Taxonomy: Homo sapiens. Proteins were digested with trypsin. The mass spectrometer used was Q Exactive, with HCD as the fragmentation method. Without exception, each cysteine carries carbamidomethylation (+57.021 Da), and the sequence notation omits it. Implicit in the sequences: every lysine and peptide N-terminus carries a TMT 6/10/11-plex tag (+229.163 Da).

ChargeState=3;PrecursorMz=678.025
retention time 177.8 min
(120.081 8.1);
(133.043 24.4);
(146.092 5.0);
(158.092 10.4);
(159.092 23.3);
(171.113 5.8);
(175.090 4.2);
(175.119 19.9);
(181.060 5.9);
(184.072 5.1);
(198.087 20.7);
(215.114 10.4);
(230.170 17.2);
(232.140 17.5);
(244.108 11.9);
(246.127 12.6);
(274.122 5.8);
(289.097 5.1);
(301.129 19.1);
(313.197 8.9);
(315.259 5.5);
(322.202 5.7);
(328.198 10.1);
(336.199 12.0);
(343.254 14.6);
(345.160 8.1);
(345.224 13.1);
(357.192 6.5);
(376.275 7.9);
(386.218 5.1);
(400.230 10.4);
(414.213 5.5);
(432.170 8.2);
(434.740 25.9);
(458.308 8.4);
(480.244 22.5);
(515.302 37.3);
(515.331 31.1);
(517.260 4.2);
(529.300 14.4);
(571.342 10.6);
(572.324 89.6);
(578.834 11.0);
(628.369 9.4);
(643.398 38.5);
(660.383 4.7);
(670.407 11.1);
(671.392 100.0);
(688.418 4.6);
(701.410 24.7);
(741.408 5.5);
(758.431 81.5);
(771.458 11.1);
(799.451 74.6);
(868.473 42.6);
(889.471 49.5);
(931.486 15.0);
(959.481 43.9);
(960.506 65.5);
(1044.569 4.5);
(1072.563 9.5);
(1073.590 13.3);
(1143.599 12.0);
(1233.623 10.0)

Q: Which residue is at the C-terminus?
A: Arginine (R).

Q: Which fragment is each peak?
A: 133.043 = imm. C(cam) | 158.092 = y1-17 | 159.092 = imm. W | 171.113 = GL internal | 175.119 = y1 | 215.114 = y2-17 | 230.170 = whole tag | 232.140 = y2 | 244.108 = GW internal | 246.127 = CL-28 internal | 274.122 = CL internal | 289.097 = QC internal | 301.129 = GWG internal | 315.259 = a1 | 328.198 = y3-17 | 343.254 = b1 | 345.160 = CLA internal | 345.224 = y3 | 357.192 = WGL internal | 414.213 = GWGL internal | 432.170 = MGWG internal | 458.308 = y4 | 515.302 = b3 | 515.331 = y5 | 572.324 = b4 | 643.398 = a5 | 671.392 = b5 | 701.410 = y6 | 741.408 = y7-17 | 758.431 = y7 | 771.458 = a6 | 799.451 = b6 | 889.471 = y8 | 931.486 = a7 | 959.481 = b7 | 960.506 = y9 | 1044.569 = a8 | 1072.563 = b8 | 1073.590 = y10 | 1143.599 = b9 | 1233.623 = y11

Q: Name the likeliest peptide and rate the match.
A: LGN(+0.98)GVQCLAMGWGLLGR
Confidence: 0.98